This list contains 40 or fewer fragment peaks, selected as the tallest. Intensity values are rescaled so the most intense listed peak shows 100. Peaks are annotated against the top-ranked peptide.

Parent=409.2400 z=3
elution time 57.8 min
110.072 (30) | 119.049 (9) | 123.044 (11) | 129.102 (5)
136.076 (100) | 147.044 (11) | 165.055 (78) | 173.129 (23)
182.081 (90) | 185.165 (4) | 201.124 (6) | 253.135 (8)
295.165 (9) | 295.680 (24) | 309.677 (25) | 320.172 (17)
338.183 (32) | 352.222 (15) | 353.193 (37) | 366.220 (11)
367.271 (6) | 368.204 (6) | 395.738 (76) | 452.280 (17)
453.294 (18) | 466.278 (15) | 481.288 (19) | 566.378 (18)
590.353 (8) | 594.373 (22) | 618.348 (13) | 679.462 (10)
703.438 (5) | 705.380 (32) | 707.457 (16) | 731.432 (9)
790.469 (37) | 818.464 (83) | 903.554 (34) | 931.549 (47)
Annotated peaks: 182.08 y1 +Y, 295.17 y2 +L, 201.12 b2 +SL, 338.18 b3 +H, 705.38 b6 +PRN, 353.19 b6++, 818.46 b7 +L, 931.55 b8 +I, 466.28 b8++, 618.35 y5-NH3, 320.17 b3-H2O, 173.13 a2, 790.47 a7, 903.55 a8, 368.20 int PRN, 481.29 int PRNL, 594.37 int PRNLI, 707.46 int PRNLIL, 110.07 immonium H, 136.08 immonium Y
Likeliest peptide: SLHPRNLILY
Assignment confidence: 99%
Modifications: none; Chemical formula: C57H92N16O14; Monoisotopic mass: 1224.6979 Da; Intensity explained: 65%; Bonds covered: 6 of 9; Protein's organism: Homo sapiens; Observed mass: 1224.698 Da; Order not shown by the fragments: S1-L2, P4-N6

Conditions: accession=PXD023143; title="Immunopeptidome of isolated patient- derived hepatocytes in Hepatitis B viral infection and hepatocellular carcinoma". Derived from Homo sapiens. Sample conditions: extract: HLA-I bound peptides (immunoprecipitation). Which protease was used? None; the peptides were measured undigested. Spectra were acquired by HCD fragmentation; the instrument was Orbitrap Fusion Lumos.